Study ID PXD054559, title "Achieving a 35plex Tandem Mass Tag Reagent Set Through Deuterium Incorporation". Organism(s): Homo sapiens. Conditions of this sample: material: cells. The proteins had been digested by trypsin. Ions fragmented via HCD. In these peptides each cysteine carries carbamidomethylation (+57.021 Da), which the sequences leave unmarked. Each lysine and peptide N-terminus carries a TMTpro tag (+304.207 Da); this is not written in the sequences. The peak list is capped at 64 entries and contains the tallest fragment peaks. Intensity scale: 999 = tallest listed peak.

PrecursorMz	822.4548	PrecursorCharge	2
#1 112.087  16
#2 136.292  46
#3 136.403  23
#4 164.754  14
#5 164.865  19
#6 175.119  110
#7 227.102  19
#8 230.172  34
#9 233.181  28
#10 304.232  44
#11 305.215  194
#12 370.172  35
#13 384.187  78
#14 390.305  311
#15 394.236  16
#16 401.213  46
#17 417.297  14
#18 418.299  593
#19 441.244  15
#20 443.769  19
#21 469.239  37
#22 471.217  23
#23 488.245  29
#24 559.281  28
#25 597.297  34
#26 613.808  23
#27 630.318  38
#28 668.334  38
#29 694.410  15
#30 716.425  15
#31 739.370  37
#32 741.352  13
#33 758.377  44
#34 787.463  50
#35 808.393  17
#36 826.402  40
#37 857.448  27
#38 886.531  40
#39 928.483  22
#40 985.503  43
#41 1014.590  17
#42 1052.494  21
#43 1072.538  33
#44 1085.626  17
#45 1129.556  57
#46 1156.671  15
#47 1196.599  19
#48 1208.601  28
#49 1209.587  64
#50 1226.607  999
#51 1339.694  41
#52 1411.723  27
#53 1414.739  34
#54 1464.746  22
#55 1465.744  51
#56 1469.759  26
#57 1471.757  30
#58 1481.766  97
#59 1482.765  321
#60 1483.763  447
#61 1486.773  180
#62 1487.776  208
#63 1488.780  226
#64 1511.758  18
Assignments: 175.12 (y(1)), 401.21 (y(3)), 488.25 (y(4)), 559.28 (y(5)), 630.32 (y(6)), 758.38 (y(7)), 857.45 (y(8)), 928.48 (y(9)), 985.50 (y(10)), 1072.54 (y(11)), 1129.56 (y(12)), 1226.61 (y(13)), 613.81 (y(13)(2+)), 418.30 (b(1)), 716.43 (b(5)), 787.46 (b(6)), 886.53 (b(7)), 1014.59 (b(8)), 1085.63 (b(9)), 1156.67 (b(10)), 384.19 (y(3)-17), 471.22 (y(4)-17), 741.35 (y(7)-17), 1208.60 (y(13)-18), 1209.59 (y(13)-17), 390.31 (a(1)), 227.10 (internal PE), 370.17 (internal PGSGA), 469.24 (internal PGSGAV), 112.09 (imm(R-17)), 305.22 (intact tag)
Peptide call: LPGSGAVQAASPER
Confidence: 99%
PTMs: only the fixed ones
Molecular formula: C64[13C]7H119N19[15N]2O23
Share of listed intensity explained: 58%
Cleavages seen: 12 of 13
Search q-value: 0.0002
From protein: Threonylcarbamoyl-AMP synthase (YRDC, Q86U90)
Precursor neutral mass: 1642.895 Da
Order not fixed by the main ion series: P12-E13